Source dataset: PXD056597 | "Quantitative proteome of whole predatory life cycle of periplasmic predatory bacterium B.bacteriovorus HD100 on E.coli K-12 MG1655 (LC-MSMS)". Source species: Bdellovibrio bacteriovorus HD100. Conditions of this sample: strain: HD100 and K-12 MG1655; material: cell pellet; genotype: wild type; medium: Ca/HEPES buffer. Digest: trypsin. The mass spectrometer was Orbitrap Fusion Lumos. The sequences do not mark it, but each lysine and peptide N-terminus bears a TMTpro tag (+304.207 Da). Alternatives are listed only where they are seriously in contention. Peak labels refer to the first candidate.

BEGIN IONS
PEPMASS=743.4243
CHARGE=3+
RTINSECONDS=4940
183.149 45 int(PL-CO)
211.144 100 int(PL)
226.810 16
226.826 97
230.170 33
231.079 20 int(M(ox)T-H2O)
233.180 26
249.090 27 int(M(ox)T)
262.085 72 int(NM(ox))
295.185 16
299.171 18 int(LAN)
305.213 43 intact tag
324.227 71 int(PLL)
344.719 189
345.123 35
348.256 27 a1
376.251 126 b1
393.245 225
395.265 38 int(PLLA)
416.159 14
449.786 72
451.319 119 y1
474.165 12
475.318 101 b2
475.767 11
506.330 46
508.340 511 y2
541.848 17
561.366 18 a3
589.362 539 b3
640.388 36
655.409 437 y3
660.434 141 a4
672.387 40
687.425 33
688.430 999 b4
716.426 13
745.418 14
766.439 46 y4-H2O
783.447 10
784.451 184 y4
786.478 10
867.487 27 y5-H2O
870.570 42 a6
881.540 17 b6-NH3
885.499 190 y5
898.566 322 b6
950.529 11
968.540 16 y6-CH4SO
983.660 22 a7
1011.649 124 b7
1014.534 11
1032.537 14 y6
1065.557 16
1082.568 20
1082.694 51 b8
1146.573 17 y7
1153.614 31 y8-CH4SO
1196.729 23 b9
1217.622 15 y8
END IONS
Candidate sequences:
1. AVNVPLLANM(ox)TEFGK, firm, 99%
Formula: C88[13C]14H168N20[15N]4O28S | Calculated mass: 2227.2532 Da | Bonds covered: 13 of 14 | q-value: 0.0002 | Protein match: Methylisocitrate lyase (Bd2502, Q6MKA5) | Organism: Bdellovibrio bacteriovorus | Precursor neutral mass: 2227.251 Da | Order taken from the database: P5-L6